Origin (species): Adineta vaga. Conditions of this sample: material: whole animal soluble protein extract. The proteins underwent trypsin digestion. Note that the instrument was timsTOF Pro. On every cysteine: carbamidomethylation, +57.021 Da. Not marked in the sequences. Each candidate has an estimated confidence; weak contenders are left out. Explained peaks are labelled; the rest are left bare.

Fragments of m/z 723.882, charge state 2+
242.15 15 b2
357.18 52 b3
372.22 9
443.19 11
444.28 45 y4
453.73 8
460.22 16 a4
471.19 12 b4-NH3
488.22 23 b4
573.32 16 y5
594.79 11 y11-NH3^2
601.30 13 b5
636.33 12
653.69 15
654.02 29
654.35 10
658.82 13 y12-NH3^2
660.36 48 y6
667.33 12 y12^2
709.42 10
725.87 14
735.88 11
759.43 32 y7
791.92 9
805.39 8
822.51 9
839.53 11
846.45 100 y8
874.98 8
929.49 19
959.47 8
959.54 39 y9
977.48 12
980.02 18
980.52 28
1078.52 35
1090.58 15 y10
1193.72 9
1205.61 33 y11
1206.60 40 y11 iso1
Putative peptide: LQDMLSVSEPISK, high
PTMs: none
Explained intensity: 64%
Bond coverage: 9 of 12
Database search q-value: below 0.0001
Residues whose order the peaks leave open: P10-K13